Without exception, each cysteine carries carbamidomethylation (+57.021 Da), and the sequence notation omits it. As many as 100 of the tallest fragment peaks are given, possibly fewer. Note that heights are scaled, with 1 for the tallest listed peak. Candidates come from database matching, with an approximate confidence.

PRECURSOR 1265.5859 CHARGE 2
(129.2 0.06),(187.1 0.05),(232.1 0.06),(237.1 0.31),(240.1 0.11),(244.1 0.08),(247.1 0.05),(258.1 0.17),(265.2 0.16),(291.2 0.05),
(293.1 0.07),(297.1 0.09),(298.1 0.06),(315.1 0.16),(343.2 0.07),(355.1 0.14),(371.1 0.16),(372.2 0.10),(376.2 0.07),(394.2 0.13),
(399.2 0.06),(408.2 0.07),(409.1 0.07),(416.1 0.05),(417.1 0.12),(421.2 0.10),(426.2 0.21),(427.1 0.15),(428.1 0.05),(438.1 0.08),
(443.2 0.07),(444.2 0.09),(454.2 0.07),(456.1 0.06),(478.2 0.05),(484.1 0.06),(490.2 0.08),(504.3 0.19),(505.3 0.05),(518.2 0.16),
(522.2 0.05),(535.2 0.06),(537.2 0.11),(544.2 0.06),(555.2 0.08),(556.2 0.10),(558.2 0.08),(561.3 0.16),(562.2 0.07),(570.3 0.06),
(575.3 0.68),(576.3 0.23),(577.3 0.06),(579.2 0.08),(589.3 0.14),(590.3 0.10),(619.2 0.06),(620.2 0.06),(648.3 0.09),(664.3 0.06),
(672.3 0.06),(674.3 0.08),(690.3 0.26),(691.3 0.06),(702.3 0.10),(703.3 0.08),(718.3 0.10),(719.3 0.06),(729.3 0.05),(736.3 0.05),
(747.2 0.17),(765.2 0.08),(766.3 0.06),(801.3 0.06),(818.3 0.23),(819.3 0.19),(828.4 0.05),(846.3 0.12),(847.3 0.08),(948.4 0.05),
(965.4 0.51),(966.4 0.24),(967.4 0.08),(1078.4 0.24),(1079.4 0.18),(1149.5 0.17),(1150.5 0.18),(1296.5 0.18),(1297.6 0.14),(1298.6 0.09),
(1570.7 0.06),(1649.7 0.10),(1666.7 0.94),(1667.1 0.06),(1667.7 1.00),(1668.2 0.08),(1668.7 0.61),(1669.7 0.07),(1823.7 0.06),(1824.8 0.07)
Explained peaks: {"y2 +GR": 232.1, "y4 +GQ": 417.1, "y5 +S": 504.3, "y6 +A": 575.3, "y7 +D": 690.3, "y8 +Q": 818.3, "y9 +F": 965.4, "y10 +I": 1078.4, "y11 +A": 1149.5, "y12 +F": 1296.5, "y15 +PCL": 1666.7, "b2 +TY": 265.2, "b3 +E": 394.2, "b4 +Q": 522.2, "b5 +G": 579.2, "b7 +EG": 765.2, "y3-NH3": 343.2, "y4-H2O": 399.2, "y6-NH3": 558.2, "y7-H2O": 672.3, "y8-NH3": 801.3, "y9-NH3": 948.4, "y15-NH3": 1649.7, "b2-H2O": 247.1, "b3-H2O": 376.2, "b5-H2O": 561.3, "b7-H2O": 747.2, "b8-H2O": 846.3, "b16-NH3": 1823.7, "a2": 237.1, "y5 isotope": 505.3, "y6 isotope": 576.3, "y9 isotope": 966.4, "y10 isotope": 1079.4, "y12 isotope": 1297.6, "b16-NH3 isotope": 1824.8}
Proposed sequence: TYEQGEGVPCLFAIFQDASGQGR [high, 99%]
Modifications: only the fixed ones; Intensity explained: 48%; Bonds covered: 16 of 22; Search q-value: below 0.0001; Taxon: Trichodesmium erythraeum; Precursor neutral mass: 2529.157 Da

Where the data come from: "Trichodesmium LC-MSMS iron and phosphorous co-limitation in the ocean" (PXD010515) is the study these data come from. The sample analysed here came from Trichodesmium erythraeum IMS101. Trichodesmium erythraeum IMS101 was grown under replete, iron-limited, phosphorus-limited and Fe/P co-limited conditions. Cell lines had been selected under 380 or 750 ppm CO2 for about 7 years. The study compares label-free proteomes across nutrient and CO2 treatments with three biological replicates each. Sample conditions: strain: IMS101. The protein sample was treated with trypsin for digestion. The measurements were made on Orbitrap Fusion. MS2 resolution: low (0.5 m/z tolerance).